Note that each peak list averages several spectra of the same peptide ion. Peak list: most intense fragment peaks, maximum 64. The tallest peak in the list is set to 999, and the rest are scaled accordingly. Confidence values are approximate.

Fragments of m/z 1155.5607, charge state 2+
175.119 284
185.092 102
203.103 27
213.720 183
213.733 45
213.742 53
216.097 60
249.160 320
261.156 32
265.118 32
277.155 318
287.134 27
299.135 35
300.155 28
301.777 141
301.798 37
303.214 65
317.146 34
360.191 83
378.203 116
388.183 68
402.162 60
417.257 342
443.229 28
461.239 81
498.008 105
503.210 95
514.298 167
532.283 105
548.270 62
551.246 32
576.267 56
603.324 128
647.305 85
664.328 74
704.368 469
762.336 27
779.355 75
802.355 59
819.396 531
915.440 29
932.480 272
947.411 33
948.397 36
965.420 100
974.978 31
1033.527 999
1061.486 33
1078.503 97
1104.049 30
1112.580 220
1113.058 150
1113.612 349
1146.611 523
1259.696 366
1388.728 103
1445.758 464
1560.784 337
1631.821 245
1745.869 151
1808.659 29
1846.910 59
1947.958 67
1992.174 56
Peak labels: 303.214 is y2 +RK, 277.155 is b2 +LY, 378.203 is b3 +T, 664.328 is b6 +TNA, 779.355 is b7 +D, 965.420 is b9 +GE, 1078.503 is b10 +L, 360.191 is b3-H2O, 461.239 is b4-H2O, 576.267 is b5-NH3, 647.305 is b6-NH3, 762.336 is b7-NH3, 947.411 is b9-H2O, 948.397 is b9-NH3, 1061.486 is b10-NH3, 1033.527 is b18-H3PO4^2+, 249.160 is a2, 287.134 is internal-TNA, 299.135 is internal-TTN-H2O, 300.155 is internal-GEL, 317.146 is internal-TTN, 388.183 is internal-TTNA, 402.162 is internal-TNAD
Hits: {"LYTTNADGELIT(ph)NKILS(ph)RK": "90%"}
Modifications: phosphorylation on T12 and phosphorylation on S17; Chemical formula: C94H162N26O37P2; Calculated mass: 2309.1069 Da; Cleavages seen: 7 of 18

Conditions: Organism: Escherichia coli. The technique used to fragment the peptides was HCD.